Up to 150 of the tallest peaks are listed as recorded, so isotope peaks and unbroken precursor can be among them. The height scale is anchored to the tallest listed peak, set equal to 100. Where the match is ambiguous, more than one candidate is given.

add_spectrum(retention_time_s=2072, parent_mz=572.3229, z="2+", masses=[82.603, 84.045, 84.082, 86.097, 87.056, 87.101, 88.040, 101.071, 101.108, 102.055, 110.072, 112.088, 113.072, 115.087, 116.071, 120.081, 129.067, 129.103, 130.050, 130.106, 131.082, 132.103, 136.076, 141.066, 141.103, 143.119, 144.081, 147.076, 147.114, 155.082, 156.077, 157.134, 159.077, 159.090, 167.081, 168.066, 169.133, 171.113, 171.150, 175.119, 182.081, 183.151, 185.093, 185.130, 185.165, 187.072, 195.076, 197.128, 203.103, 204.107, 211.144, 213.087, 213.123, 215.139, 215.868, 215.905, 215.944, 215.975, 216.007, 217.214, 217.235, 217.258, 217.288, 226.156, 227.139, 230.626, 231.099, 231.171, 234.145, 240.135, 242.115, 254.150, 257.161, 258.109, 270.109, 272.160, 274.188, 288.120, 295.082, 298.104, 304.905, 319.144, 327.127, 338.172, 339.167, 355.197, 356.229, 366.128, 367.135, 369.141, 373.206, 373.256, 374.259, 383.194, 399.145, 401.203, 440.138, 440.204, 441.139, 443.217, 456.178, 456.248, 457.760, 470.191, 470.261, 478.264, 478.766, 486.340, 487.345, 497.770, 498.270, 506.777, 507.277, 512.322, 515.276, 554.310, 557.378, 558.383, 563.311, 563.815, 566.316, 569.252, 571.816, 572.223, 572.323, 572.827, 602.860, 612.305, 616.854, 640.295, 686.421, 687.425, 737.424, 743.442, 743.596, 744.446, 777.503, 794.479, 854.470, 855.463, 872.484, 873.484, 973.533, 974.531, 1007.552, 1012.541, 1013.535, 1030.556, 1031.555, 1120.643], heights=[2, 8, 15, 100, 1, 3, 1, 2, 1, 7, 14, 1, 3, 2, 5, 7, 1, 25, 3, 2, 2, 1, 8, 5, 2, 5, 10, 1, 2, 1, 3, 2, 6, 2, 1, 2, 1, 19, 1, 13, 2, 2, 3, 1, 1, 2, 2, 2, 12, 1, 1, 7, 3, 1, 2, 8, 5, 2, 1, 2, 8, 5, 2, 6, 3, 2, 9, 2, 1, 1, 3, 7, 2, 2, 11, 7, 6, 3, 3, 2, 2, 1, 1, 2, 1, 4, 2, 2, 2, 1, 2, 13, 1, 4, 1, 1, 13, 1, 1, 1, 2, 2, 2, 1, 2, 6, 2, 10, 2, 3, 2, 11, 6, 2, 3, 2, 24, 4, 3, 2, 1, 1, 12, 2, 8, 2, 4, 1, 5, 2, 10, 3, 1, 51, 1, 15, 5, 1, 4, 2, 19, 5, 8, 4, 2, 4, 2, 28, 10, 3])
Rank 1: IGTEGEAIVVR (high, 99%)
Modifications: none
Elemental formula: C49H86N14O17
Protein: Uncharacterized protein (HERILL_LOCUS6160, A0A7R8UMF6)
Measured neutral mass: 1142.631 Da
Order taken from the database: none
Matched peaks:
* 84.045 = immonium E-H2O
* 86.097 = immonium L/I
* 87.101 = immonium L/I isotope
* 102.055 = immonium E
* 112.088 = immonium R-NH3
* 131.082 = internal GT-CO
* 141.066 = internal GT-H2O
* 143.119 = a2
* 157.134 = internal AI-CO
* 159.077 = internal GT
* 171.113 = b2
* 175.119 = y1
* 185.130 = internal AI
* 187.072 = internal EG
* 203.103 = internal TE-CO
* 204.107 = internal TE-CO isotope
* 213.087 = internal TE-H2O
* 231.099 = internal TE
* 254.150 = b3-H2O
* 257.161 = y2-NH3
* 258.109 = internal GEA
* 270.109 = internal GTE-H2O
* 272.160 = b3
* 274.188 = y2
* 288.120 = internal GTE
* 356.229 = y3-NH3
* 373.206 = a4
* 373.256 = y3
* 374.259 = y3 isotope
* 383.194 = b4-H2O
* 401.203 = b4
* 478.264 = y9-H2O 2+
* 478.766 = y9-H2O 2+ isotope
* 486.340 = y4
* 487.345 = y4 isotope
* 506.777 = y10-H2O 2+
* 507.277 = y10-H2O 2+ isotope
* 557.378 = y5
* 558.383 = y5 isotope
* 569.252 = b6-H2O
* 572.323 = parent 2+
* 572.827 = parent 2+ isotope
* 640.295 = b7-H2O
* 686.421 = y6
* 687.425 = y6 isotope
* 743.442 = y7
* 744.446 = y7 isotope
* 854.470 = y8-H2O
* 872.484 = y8
* 873.484 = y8 isotope
* 973.533 = y9
* 974.531 = y9 isotope
* 1012.541 = y10-H2O
* 1030.556 = y10
* 1031.555 = y10 isotope

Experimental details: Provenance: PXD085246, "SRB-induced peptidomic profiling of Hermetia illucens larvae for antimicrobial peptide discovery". The sample material stems from Hermetia illucens. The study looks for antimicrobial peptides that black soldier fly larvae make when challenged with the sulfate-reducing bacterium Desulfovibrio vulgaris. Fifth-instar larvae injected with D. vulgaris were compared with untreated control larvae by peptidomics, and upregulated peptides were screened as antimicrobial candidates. Recorded for this sample: material: whole larvae; time: fifth-instar larvae, 24 h after challenge; treatment: untreated control; extract: 8 M urea lysate, ultrafiltration filtrate (peptides). No protease was added before measurement. How were the spectra acquired? On Q Exactive HF-X, using HCD.